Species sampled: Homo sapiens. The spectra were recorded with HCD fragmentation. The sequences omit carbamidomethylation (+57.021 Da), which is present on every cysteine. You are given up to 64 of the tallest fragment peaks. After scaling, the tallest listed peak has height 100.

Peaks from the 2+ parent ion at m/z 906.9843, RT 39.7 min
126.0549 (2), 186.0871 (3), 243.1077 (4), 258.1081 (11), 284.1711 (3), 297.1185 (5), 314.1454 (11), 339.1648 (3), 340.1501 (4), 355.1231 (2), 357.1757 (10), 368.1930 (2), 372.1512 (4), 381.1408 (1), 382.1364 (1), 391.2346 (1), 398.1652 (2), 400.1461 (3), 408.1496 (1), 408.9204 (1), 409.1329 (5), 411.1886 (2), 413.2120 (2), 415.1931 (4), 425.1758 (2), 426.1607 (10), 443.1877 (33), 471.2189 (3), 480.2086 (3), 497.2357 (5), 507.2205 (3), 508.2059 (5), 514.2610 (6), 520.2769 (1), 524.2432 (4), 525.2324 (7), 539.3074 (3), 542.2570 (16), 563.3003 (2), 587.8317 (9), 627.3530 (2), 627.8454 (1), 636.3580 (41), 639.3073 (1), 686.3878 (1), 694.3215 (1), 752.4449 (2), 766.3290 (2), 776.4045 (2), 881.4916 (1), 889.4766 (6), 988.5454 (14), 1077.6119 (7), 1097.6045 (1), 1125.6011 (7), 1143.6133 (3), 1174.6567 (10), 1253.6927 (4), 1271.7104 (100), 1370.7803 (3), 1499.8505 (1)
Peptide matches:
- ANQEVPPPVEQQLVHK: 0.99
Modifications: none
Precursor mass error: +0.6 ppm
Explained intensity: 79%
Bonds covered: 9 of 15
Order taken from the database: A1-N2, P8-V9, Q11-V14, H15-K16
Peak identities: 186.0871 (b2), 243.1077 (internal-NQ), 258.1081 (internal-QE), 284.1711 (y2), 297.1185 (b3-NH3), 314.1454 (b3), 339.1648 (internal-QEV-H2O), 357.1757 (internal-QEV), 372.1512 (internal-NQE), 391.2346 (internal-VPPP), 415.1931 (a4), 425.1758 (b4-H2O), 426.1607 (b4-NH3), 443.1877 (b4), 471.2189 (internal-NQEV), 514.2610 (a5), 520.2769 (internal-PPPVE), 524.2432 (b5-H2O), 525.2324 (b5-NH3), 539.3074 (y9 2+), 542.2570 (b5), 587.8317 (y10 2+), 627.3530 (y11-H2O 2+), 627.8454 (y11-NH3 2+), 636.3580 (y11 2+), 639.3073 (b6), 752.4449 (y6), 881.4916 (y7), 1077.6119 (y9), 1174.6567 (y10), 1253.6927 (y11-H2O), 1271.7104 (y11), 1370.7803 (y12)